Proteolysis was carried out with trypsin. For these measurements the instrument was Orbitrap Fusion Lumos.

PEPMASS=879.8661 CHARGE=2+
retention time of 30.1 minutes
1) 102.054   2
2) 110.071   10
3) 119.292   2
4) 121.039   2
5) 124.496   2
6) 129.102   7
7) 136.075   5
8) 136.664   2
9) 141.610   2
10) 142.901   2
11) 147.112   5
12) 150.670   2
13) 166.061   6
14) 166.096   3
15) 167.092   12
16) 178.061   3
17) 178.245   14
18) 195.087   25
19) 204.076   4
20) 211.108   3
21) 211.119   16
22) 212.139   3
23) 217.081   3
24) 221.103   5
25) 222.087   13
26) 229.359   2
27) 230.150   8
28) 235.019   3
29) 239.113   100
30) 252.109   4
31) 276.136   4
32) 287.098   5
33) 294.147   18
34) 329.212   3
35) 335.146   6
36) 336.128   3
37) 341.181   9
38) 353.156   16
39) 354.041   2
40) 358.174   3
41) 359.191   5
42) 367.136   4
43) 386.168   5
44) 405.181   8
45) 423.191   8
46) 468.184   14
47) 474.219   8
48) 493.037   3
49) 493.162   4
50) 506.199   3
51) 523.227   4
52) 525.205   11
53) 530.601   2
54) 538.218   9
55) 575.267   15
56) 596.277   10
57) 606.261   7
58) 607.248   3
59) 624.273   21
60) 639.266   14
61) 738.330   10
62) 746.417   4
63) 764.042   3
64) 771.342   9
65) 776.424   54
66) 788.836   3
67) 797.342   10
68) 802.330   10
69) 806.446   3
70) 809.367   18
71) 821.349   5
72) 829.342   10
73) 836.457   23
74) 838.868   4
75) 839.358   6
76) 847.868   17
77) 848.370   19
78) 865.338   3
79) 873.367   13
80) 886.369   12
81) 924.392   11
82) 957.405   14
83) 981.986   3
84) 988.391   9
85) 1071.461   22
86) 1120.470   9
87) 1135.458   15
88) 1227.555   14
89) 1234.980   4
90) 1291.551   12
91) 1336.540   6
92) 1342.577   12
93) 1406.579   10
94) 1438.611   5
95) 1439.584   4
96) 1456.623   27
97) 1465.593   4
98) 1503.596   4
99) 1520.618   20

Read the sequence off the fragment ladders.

The precursor sits at m/z 879.8661 with charge 2+, so the neutral mass is 1757.718 Da.

y ladder (C-terminus first), start = water + proton (19.018):
y1 147.112: +128.094 = K
y2 294.147: +147.035 = M(+15.99)
y3 423.191: +129.044 = E
y4 538.218: +115.027 = D
y5 639.266: +101.048 = T
y6 802.330: +163.064 = Y
y7 873.367: +71.037 = A
y8 988.391: +115.024 = D
y9 1135.458: +147.067 = F
y 1291.551: +156.093 = a mass that would fit R, or G + V
y 1406.579: +115.028 = D
y 1520.618: +114.039 = N
Delta mass, final y ion to intact peptide (MH+): 238.11 = a mass that would fit H + T

Take a proton (1.007) as the start and read the b series from the N-terminus:
b2 239.113: +238.106 = a mass that would fit H + T
b3 353.156: +114.043 = N
b4 468.184: +115.028 = D
b5 525.205: +57.021 = G
b6 624.273: +99.068 = V
b7 771.342: +147.069 = F
b8 886.369: +115.027 = D
b9 957.405: +71.036 = A
b10 1120.470: +163.065 = Y
b12 1336.540: +216.070 = a mass that would fit D + T, or E + S
b13 1465.593: +129.053 = E
Gap from the last b ion to MH+ - H2O: 275.12 = a mass that would fit F + Q, or K + M(+15.99)

Reading, N- to C-terminus: [gap 238.106]NDGVFDAYTDEM[Oxidation]K (unresolved stretches are given as masses).

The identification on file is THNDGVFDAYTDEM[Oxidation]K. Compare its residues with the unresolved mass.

Gap 238.106 -> TH (238.107)
Total: 1757.720 Da calculated, 1757.718 Da from the precursor.

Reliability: secure, 99%
Identified fragments: E immonium at 102.054, H immonium at 110.071, y_1-H2O+ at 129.102, Y immonium at 136.075, y_1+ at 147.112, a_2+ at 211.119, int(TD) at 217.081, b_2-H2O+ at 221.103, y_2-CH4SO+ at 230.150, b_2+ at 239.113, int(HN) at 252.109, y_2-H2O+ at 276.136, int(NDG) at 287.098, y_2+ at 294.147, b_3-H2O+ at 335.146, b_3-NH3+ at 336.128, b_3+ at 353.156, y_3-CH4SO+ at 359.191, int(HND) at 367.136, int(NDGV) at 386.168, y_3-H2O+ at 405.181, y_3+ at 423.191, b_4+ at 468.184, y_4-CH4SO+ at 474.219, int(TDEM[Oxidation]) at 493.162, b_5+ at 525.205, y_4+ at 538.218, y_5-CH4SO+ at 575.267, a_6+ at 596.277, b_6-H2O+ at 606.261, b_6-NH3+ at 607.248, b_6+ at 624.273, y_5+ at 639.266, y_6-CH4SO+ at 738.330, b_7+ at 771.342, y_14-CH4SO++ at 797.342, y_6+ at 802.330, y_7-CH4SO+ at 809.367, y_14++ at 829.342, precursor-CH4SO++ at 847.868, precursor-CH4SO++ iso1 at 848.370, y_7+ at 873.367, b_8+ at 886.369, y_8-CH4SO+ at 924.392, b_9+ at 957.405, y_8+ at 988.391, y_9-CH4SO+ at 1071.461, b_10+ at 1120.470, y_9+ at 1135.458, y_11-CH4SO+ at 1227.555, y_11+ at 1291.551, b_12+ at 1336.540, y_12-CH4SO+ at 1342.577, y_12+ at 1406.579, y_13-CH4SO+ at 1456.623, b_13+ at 1465.593, y_13-NH3+ at 1503.596, y_13+ at 1520.618